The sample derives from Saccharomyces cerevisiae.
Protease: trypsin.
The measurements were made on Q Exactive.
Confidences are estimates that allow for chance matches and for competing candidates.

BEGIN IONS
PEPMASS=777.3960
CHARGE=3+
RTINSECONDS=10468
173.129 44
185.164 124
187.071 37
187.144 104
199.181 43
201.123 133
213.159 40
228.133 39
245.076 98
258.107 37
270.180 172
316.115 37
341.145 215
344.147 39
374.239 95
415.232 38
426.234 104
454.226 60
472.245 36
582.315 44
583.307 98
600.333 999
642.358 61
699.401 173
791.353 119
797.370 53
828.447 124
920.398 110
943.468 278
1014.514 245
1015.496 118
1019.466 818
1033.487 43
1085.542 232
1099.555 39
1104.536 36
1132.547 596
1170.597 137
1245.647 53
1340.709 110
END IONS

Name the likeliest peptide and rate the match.
VPGFLGAC[Methylthio]LDIIAADEVPENIK
Reliability: secure

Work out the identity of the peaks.
187.071 (int AD) | 228.133 (int NI) | 245.076 (int DE) | 258.107 (int AAD) | 316.115 (int ADE) | 341.145 (int PEN) | 344.147 (int DEV) | 374.239 (y3) | 415.232 (int PGFL) | 454.226 (int PENI) | 582.315 (y5-18) | 583.307 (y5-17) | 600.333 (y5) | 642.358 (b7) | 699.401 (y6) | 791.353 (b8) | 828.447 (y7) | 943.468 (y8) | 1014.514 (y9) | 1019.466 (b10) | 1085.542 (y10) | 1132.547 (b11) | 1245.647 (b12)

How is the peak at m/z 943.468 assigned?
It is y8 at m/z 943.468: the last 8 residues (DEVPENIK), charge 1+.

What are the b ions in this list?
b7, b8, b10, b11 and b12.

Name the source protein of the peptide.
Nonsense-mediated mRNA decay protein 5 (NMD5, P46970), residues 34 to 55.